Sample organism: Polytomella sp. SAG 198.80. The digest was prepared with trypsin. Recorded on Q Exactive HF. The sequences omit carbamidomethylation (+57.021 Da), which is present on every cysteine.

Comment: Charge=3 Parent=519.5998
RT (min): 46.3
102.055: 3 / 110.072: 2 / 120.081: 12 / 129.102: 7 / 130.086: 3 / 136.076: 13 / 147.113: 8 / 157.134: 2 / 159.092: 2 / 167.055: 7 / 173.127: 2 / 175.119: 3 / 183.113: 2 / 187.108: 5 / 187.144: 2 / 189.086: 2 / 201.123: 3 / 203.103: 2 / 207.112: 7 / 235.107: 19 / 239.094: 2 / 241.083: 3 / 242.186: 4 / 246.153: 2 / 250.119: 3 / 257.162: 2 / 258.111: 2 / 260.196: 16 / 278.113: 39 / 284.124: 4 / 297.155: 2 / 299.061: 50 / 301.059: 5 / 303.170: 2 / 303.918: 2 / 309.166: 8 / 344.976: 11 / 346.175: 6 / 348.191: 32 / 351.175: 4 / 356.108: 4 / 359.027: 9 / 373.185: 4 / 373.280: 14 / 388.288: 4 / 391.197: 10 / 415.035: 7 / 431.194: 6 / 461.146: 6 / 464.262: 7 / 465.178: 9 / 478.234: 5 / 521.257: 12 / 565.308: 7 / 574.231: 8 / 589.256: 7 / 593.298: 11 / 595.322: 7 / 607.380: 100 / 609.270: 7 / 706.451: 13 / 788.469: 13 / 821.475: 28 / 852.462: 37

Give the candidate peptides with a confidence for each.
YNISEEDVSFLLK
ID confidence: 99%

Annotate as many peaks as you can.
102.055: imm E
120.081: imm F
129.102: y(1)-H2O
130.086: y(1)-NH3
136.076: imm Y
147.113: y(1)
173.127: internal-IS-CO
183.113: internal-IS-H2O
187.108: internal-VS
187.144: y(3) 2+
201.123: internal-IS
207.112: internal-SF-CO
235.107: internal-SF
242.186: y(2)-H2O
250.119: a(2)
260.196: y(2)
278.113: b(2)
348.191: internal-SFL
373.185: b(3)-H2O
373.280: y(3)
391.197: b(3)
478.234: b(4)
589.256: b(5)-H2O
607.380: y(5)
706.451: y(6)
821.475: y(7)

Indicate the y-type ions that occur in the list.
y1, y2, y3, y5, y6 and y7.

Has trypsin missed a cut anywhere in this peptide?
Count: 0.